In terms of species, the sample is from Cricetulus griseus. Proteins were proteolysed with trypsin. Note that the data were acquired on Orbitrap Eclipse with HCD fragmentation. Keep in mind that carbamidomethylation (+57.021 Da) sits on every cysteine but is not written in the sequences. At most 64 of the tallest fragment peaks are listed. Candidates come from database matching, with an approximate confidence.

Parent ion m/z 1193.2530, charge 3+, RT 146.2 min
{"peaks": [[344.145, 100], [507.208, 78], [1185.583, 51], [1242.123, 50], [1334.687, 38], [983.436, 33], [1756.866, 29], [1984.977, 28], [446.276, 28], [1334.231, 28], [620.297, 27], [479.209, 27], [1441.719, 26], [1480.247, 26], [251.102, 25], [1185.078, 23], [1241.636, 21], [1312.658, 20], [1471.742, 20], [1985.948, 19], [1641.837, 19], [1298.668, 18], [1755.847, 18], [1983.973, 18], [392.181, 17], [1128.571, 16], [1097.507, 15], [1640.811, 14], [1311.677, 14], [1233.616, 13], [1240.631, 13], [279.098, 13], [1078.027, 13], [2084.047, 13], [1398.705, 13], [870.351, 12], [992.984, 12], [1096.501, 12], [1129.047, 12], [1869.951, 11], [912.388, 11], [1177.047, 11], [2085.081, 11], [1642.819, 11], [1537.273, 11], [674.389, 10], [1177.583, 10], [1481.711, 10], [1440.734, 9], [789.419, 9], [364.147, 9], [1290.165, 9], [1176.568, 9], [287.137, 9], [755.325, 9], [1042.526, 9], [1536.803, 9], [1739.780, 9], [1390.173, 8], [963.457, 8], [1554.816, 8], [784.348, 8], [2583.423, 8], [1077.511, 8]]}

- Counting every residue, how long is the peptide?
  31 amino acid residues.

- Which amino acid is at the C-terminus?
  Lysine (K)

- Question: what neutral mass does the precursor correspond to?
  The expression (m/z − 1.00728) × 3 evaluates to 3576.737 Da.

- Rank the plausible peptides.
  DIDYIYEALLNTAVDIDSLEANSHLDEVWIK 0.99

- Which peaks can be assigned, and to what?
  {"287.137": "internal NTA", "344.145": "b3", "364.147": "internal YEA", "392.181": "internal IDY", "446.276": "y3", "507.208": "b4", "620.297": "b5", "674.389": "y5", "789.419": "y6", "912.388": "b7", "983.436": "b8", "1096.501": "b9", "1097.507": "b9+i", "1176.568": "y21-17(2+)", "1185.078": "y21(2+)", "1185.583": "y21(2+)+i", "1240.631": "y10", "1241.636": "y22(2+)", "1311.677": "y11", "1440.734": "y12", "1640.811": "y14", "1755.847": "y15", "1983.973": "y17", "1984.977": "y17+i"}

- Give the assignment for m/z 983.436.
  m/z 983.436 is due to b8, that is, the first 8 residues (DIDYIYEA), charge 1+.

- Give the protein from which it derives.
  Translation initiation factor IF-2, mitochondrial (Mtif2, A0A061IMM1), residues 116 to 146 (shared; other genes: 1).

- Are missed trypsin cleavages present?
  Missed sites: 0.